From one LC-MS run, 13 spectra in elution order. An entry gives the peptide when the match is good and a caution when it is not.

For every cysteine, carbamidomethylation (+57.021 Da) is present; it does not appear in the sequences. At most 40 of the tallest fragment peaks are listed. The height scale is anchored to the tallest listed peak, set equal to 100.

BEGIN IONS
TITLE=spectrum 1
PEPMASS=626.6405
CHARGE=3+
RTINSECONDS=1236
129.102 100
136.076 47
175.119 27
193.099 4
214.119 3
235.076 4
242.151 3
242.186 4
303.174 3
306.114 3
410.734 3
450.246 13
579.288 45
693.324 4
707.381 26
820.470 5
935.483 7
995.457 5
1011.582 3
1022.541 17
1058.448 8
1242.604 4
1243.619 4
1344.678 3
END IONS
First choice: KSM[Oxidation]ATTGYSDLKEFQR
Estimated confidence: very strong, 99%
Alternative assignments: none found
Explained intensity: 64%
Peaks accounted for: y1 at 175.119, y2 at 303.174, y3 at 450.246, y4 at 579.288, y5 at 707.381, y6 at 820.470, y6 2+ at 410.734, y7 at 935.483, y8 at 1022.541, y10 at 1242.604, b7 at 693.324, b10 at 1058.448, int SM[Oxidation] at 235.076, int LK at 242.186, int SM[Oxidation]A at 306.114, Y immonium at 136.076

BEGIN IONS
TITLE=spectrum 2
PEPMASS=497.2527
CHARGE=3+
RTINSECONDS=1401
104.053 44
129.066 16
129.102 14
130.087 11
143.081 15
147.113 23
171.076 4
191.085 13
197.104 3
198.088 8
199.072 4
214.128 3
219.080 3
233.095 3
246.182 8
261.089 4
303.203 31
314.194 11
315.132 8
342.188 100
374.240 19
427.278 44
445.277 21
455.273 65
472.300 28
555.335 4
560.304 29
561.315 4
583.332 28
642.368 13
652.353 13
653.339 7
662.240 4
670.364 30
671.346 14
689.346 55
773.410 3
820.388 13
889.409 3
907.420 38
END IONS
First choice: RGQIQSMEDAAGVK
Estimated confidence: very strong, 99%
Alternative assignments: none found
Explained intensity: 91%
Peaks accounted for: y1 at 147.113, y2 at 246.182, y3 at 303.203, y4 at 374.240, y5 at 445.277, y6 at 560.304, y7 at 689.346, y8 at 820.388, y9 at 907.420, b2 at 214.128, b3 at 342.188, b4 at 455.273, b5 at 583.332, b6 at 670.364, y1-H2O at 129.102, y1-NH3 at 130.087, y9-H2O at 889.409, b2-NH3 at 197.104, b6-H2O at 652.353, b6-NH3 at 653.339, a3 at 314.194, a4 at 427.278, a5 at 555.335, a6 at 642.368, int AG at 129.066, int AA at 143.081, int SM-CO at 191.085, int SM at 219.080, int ME-CO at 233.095, int ME at 261.089, int DAAG at 315.132, M immonium at 104.053

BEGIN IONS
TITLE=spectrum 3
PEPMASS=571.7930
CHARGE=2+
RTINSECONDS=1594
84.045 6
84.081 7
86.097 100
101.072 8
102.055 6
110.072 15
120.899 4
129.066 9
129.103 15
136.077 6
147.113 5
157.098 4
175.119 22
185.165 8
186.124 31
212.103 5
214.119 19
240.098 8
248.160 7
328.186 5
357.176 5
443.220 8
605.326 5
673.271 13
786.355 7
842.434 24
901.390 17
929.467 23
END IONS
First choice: NVSPEAADALR
Estimated confidence: strong, 90%
Alternative assignments: none found
Explained intensity: 59%
Peaks accounted for: y1 at 175.119, y8 at 842.434, y9 at 929.467, b2 at 214.119, a2 at 186.124, E-H2O immonium at 84.045, L/I immonium at 86.097, E immonium at 102.055
Probably mixed in: GAIDIDDHMR (2+), giving b2 at 129.066, b4 at 357.176, y3 at 443.220, y5 at 673.271, y6 at 786.355

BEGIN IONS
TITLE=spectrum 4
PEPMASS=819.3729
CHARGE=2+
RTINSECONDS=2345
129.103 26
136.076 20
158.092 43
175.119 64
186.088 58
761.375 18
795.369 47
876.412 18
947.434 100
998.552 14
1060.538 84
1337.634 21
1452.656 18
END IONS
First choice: NADGGYIADEQTLDR
Estimated confidence: very strong, 99%
Alternative assignments: none found
Explained intensity: 84%
Peaks accounted for: y1 at 175.119, y6 at 761.375, y7 at 876.412, y8 at 947.434, y9 at 1060.538, y12 at 1337.634, y13 at 1452.656, b2 at 186.088, a2 at 158.092, Y immonium at 136.076

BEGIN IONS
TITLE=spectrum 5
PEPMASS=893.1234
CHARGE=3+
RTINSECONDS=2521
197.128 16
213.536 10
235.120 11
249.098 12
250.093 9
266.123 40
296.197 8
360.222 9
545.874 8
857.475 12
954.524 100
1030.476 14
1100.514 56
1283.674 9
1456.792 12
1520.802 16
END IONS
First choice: SSDRPSHYVAPVVAEQPPTDAINVK
Estimated confidence: weak, 60%
Alternative assignments: none found
Peaks accounted for: y3 at 360.222, y8 at 857.475, y9 at 954.524, b10 at 1100.514, int PV at 197.128, int PVV at 296.197

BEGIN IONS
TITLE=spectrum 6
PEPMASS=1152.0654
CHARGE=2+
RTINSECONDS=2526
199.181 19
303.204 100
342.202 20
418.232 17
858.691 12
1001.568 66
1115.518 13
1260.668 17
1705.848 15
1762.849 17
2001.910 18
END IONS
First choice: LLDEAGWEEGSDGIREKDGVK
Estimated confidence: strong, 90%
Alternative assignments: none found
Explained intensity: 76%
Peaks accounted for: y3 at 303.204, y4 at 418.232, y9 at 1001.568, y12 at 1260.668, b3 at 342.202, a2 at 199.181

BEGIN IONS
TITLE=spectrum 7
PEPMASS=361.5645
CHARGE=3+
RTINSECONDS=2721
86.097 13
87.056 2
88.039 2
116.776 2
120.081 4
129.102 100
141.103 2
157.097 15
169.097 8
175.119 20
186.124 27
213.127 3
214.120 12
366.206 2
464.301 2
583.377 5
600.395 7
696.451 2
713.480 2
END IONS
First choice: GVNVLGLVRR
Estimated confidence: moderate, 75%
Alternative assignments: GVNVIGLVRR [very weak, 15%]
Leucine and isoleucine cannot be told apart here.
Peaks accounted for, taking the likeliest candidate: y1 at 175.119, y5 at 600.395, y6 at 713.480, b2 at 157.097, y5-NH3 at 583.377, y6-NH3 at 696.451, a2 at 129.102, int VN-CO at 186.124, int VN at 214.120, L/I immonium at 86.097, N immonium at 87.056

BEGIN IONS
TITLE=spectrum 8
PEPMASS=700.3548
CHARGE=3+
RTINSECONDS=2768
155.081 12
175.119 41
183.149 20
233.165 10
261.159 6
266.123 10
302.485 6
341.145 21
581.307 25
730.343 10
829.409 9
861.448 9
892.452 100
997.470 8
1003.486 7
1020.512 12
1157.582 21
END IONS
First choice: LPGGEFIEVHQPVDKYDR
Estimated confidence: strong, 90%
Alternative assignments: none found
Explained intensity: 81%
Peaks accounted for: y1 at 175.119, y4 at 581.307, y7 at 892.452, y8 at 1020.512, y8-NH3 at 1003.486, a2 at 183.149, int PG at 155.081, int FI-CO at 233.165, int FI at 261.159, int HQ at 266.123, int PGGE at 341.145

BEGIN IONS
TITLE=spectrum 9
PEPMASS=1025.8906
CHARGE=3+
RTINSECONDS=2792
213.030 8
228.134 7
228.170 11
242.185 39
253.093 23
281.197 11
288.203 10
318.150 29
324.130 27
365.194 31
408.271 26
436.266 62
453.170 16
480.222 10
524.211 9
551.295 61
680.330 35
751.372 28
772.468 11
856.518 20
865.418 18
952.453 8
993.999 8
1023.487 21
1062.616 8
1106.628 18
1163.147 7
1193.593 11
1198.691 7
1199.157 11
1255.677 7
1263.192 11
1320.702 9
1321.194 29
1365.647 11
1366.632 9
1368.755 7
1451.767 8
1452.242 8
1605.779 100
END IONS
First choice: VKAHDEANSAGIGDLVLINETRPLSATKR
Estimated confidence: strong, 90%
Alternative assignments: none found
Explained intensity: 53%
Peaks accounted for: y7 at 772.468, y20 2+ at 1062.616, y22 2+ at 1163.147, y24 2+ at 1263.192, y25 2+ at 1320.702, b2 at 228.170, b4 at 436.266, b5 at 551.295, b6 at 680.330, b7 at 751.372, b8 at 865.418, b9 at 952.453, b10 at 1023.487, b12 at 1193.593, b14 at 1365.647, y11-NH3 at 1255.677, y12-NH3 at 1368.755, b3-H2O at 281.197, a4 at 408.271, int IN at 228.134, int HD at 253.093, int AHD at 324.130

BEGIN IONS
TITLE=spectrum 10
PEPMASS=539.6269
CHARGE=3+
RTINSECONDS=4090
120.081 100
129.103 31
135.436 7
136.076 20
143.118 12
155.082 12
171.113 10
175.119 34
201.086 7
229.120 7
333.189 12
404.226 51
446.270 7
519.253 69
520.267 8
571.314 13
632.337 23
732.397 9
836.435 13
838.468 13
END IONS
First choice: AEKIEIPGFLDAGTR
Estimated confidence: very strong, 99%
Alternative assignments: none found
Explained intensity: 77%
Peaks accounted for: y1 at 175.119, y3 at 333.189, y4 at 404.226, y5 at 519.253, y6 at 632.337, y8 at 836.435, b2 at 201.086, b5 at 571.314, b8 at 838.468, int PG at 155.082, int LD at 229.120, F immonium at 120.081

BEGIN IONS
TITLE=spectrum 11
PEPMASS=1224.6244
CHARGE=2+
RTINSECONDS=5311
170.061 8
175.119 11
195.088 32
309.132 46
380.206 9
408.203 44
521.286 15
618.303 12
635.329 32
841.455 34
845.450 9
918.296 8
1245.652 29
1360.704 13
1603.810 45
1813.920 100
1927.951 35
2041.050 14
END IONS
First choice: GHNVLNPIGWDSFGLPAENAAIR
Estimated confidence: strong, 90%
Alternative assignments: none found
Explained intensity: 97%
Peaks accounted for: y1 at 175.119, y8 at 841.455, y12 at 1245.652, y13 at 1360.704, y15 at 1603.810, y17 at 1813.920, y18 at 1927.951, y19 at 2041.050, b2 at 195.088, b3 at 309.132, b4 at 408.203, b5 at 521.286, b6 at 635.329, b8 at 845.450, b6-NH3 at 618.303, a4 at 380.206

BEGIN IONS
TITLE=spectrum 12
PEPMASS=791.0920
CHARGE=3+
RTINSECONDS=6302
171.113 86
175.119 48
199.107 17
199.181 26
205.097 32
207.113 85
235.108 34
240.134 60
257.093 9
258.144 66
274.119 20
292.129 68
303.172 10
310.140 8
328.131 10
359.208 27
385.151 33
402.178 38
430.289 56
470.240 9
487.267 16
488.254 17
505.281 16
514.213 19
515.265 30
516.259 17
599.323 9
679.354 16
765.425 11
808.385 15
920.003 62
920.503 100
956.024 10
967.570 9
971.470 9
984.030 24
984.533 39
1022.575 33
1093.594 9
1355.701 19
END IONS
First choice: GLSFGAPTEGEVELAALIADRVR
Estimated confidence: strong, 90%
Alternative assignments: none found
Explained intensity: 57%
Peaks accounted for: y1 at 175.119, y3 at 430.289, y17 2+ at 920.003, y19 2+ at 984.030, b2 at 171.113, b3 at 258.144, y5-NH3 at 599.323, y9-NH3 at 967.570, b3-H2O at 240.134, b6-H2O at 515.265, int SFG-H2O at 274.119, int SFG at 292.129, int PTEGE at 514.213, y17 2+ isotope at 920.503, y19 2+ isotope at 984.533

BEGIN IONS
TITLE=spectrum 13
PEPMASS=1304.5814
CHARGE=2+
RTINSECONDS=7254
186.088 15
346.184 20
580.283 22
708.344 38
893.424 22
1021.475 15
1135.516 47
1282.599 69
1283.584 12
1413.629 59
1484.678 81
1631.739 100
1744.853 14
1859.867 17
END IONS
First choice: GQTADFEDIFAMFNQGQGASFGGGR
Estimated confidence: very strong, 99%
Alternative assignments: none found
Explained intensity: 98%
Peaks accounted for: y4 at 346.184, y6 at 580.283, y8 at 708.344, y10 at 893.424, y11 at 1021.475, y12 at 1135.516, y13 at 1282.599, y14 at 1413.629, y15 at 1484.678, y16 at 1631.739, y17 at 1744.853, y18 at 1859.867, b2 at 186.088

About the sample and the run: Species of origin: Microbacterium sp. The sample was digested using trypsin. The spectra were recorded on Q Exactive HF.